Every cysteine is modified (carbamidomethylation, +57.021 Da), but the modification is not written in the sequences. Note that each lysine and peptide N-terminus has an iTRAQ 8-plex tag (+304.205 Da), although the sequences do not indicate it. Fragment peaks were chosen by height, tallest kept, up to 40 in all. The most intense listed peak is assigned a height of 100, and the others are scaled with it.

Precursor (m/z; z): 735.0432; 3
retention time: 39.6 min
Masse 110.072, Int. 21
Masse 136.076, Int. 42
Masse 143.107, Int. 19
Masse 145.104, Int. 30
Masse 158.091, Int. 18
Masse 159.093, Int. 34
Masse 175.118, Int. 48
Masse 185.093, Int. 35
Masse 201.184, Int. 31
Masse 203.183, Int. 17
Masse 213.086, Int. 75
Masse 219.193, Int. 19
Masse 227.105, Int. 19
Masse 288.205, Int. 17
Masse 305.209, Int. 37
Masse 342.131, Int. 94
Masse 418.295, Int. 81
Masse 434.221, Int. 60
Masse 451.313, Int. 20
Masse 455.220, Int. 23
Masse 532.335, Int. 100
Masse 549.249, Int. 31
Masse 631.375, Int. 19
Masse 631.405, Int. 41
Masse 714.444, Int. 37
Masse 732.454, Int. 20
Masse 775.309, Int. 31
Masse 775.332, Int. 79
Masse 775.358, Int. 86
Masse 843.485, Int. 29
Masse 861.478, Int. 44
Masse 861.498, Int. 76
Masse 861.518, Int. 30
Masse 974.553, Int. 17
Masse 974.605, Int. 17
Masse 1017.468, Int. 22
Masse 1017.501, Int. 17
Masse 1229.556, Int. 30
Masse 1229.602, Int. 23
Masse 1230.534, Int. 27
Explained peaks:
175.118 → y1 +R
434.221 → y3 +QM
549.249 → y4 +D
775.332 → y6 +PE
1017.468 → y8 +EL
1229.556 → y10 +PD
418.295 → b1 +I
532.335 → b2 +N
631.405 → b3 +V
732.454 → b4 +T
861.498 → b5 +E
158.091 → y1-17
714.444 → b4-18
843.485 → b5-18
185.093 → int. PD-28
213.086 → int. PD
342.131 → int. PDE
305.209 → tag ion
Top hit: INVTEIPDELPEDQMR
Certainty: 0.99
Elemental formula: C87[13C]7H155N24[15N]O33S
Calculated monoisotopic mass: 2202.1145 Da
Intensity explained: 60%
Bond coverage: 11 of 15
From protein: N-myc and STAT interactor (NMI, A0ABI7Y6Z3)
Taxon: Felis catus
Measured neutral mass: 2202.108 Da

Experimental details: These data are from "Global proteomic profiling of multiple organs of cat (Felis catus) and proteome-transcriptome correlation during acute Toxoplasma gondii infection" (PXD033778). Species sampled: Felis catus. Recorded for this sample: time: 7 days post-infection. Cleaved with trypsin. MS instrument: TripleTOF 5600.